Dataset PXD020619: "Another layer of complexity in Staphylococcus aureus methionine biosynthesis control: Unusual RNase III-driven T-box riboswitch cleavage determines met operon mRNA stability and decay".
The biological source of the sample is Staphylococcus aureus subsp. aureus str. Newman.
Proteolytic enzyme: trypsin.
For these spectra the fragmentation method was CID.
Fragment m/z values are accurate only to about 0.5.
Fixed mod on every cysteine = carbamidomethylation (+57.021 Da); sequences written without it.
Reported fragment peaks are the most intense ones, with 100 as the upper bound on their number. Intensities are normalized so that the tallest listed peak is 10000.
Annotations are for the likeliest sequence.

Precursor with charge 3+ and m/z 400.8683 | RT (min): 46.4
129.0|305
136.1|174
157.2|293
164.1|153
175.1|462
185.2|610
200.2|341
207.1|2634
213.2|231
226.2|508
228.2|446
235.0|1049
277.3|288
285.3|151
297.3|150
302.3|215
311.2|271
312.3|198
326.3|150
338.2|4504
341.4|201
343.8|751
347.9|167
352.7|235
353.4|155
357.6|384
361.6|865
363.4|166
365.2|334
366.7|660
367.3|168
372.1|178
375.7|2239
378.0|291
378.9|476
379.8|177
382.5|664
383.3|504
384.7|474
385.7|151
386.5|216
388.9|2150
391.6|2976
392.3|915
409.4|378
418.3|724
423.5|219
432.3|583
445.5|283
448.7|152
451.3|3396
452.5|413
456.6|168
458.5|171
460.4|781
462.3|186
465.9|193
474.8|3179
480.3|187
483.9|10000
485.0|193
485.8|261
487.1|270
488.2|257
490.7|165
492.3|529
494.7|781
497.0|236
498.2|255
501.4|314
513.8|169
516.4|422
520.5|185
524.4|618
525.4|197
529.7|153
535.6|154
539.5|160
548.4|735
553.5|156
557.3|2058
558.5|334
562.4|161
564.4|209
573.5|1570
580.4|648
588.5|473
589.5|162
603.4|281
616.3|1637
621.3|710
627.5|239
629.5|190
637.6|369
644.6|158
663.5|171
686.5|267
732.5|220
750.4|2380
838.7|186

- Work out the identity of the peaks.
  y1 (175.1); y2 (338.2); y3 (451.3); y4 (580.4); y7++ (483.9); y8++ (557.3); b2 (235.0); b4 (492.3); b5 (621.3); b5++ (311.2); b6 (750.4); b6++ (375.7); b7++ (432.3); y1-H2O (157.2); y7-H2O++ (474.8); a2 (207.1)

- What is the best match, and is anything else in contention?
  1. SFKEEEIYR (0.99)